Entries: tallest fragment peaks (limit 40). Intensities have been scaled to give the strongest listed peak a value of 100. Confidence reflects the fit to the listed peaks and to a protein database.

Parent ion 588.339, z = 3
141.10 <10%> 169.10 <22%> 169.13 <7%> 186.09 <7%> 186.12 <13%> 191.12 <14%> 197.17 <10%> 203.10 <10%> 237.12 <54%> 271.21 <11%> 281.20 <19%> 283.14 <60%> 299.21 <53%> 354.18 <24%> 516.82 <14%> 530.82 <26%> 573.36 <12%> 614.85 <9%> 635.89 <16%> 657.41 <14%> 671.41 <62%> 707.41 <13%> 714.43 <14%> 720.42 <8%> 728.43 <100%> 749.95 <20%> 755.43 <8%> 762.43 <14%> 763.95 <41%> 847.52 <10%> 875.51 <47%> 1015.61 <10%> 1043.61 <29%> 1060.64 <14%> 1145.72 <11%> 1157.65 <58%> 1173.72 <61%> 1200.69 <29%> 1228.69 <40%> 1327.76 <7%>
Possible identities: {"KGIPVYRFVLPANAFA": "very high, 99%"}
Share of listed intensity explained: 65%; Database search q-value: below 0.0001; Protein match: Platelet glycoprotein 4 (Cd36, Q08857); Position in protein: 286-301; Organism: Mus musculus; Order not shown by the fragments: K1-G2, P4-V9, F15-A16
Peak labels:
141.10 <10%>[b3-H2O++] 169.10 <22%>[b2-NH3] 169.13 <7%>[unassigned] 186.09 <7%>[internal AN] 186.12 <13%>[b2] 191.12 <14%>[unassigned] 197.17 <10%>[unassigned] 203.10 <10%>[unassigned] 237.12 <54%>[y2] 271.21 <11%>[a3] 281.20 <19%>[b3-H2O] 283.14 <60%>[internal PAN] 299.21 <53%>[b3] 354.18 <24%>[internal PANA] 516.82 <14%>[unassigned] 530.82 <26%>[b9++] 573.36 <12%>[unassigned] 614.85 <9%>[unassigned] 635.89 <16%>[b11++] 657.41 <14%>[unassigned] 671.41 <62%>[b12++] 707.41 <13%>[unassigned] 714.43 <14%>[unassigned] 720.42 <8%>[unassigned] 728.43 <100%>[b13++] 749.95 <20%>[unassigned] 755.43 <8%>[b14-NH3++] 762.43 <14%>[internal PVYRFV] 763.95 <41%>[b14++] 847.52 <10%>[unassigned] 875.51 <47%>[unassigned] 1015.61 <10%>[unassigned] 1043.61 <29%>[b9-NH3] 1060.64 <14%>[b9] 1145.72 <11%>[a10] 1157.65 <58%>[unassigned] 1173.72 <61%>[b10] 1200.69 <29%>[unassigned] 1228.69 <40%>[unassigned] 1327.76 <7%>[unassigned]

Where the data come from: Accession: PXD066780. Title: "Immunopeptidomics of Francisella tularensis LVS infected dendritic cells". The peptides under study were measured in the absence of a protease digestion step. For these measurements the instrument was Q Exactive.